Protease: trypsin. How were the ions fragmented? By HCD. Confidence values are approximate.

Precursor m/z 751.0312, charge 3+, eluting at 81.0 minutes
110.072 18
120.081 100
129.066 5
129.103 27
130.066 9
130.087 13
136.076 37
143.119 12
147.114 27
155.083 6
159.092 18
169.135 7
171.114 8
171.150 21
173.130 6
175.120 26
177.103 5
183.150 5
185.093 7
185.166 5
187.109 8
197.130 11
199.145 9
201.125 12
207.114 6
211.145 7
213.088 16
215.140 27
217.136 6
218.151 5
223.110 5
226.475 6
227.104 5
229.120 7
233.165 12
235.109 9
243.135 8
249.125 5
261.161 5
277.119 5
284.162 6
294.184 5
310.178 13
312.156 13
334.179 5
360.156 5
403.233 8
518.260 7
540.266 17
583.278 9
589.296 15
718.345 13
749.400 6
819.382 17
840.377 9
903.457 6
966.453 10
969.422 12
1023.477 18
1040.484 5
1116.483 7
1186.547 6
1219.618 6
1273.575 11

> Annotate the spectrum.
120.081 (imm F); 136.076 (imm Y); 175.120 (y1); 215.140 (a2); 243.135 (b2); 284.162 (internal-PVS); 312.156 (internal-PDV); 403.233 (y3); 518.260 (y4); 540.266 (internal-PDVLD); 589.296 (y5); 718.345 (y6); 819.382 (y7); 966.453 (y8); 1023.477 (y9); 1186.547 (y10); 1273.575 (y11)

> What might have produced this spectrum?
1. EIPDVLDPVSYGFTEADLDR (confident)

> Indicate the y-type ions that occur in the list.
y1, y3, y4, y5, y6, y7, y8, y9, y10 and y11.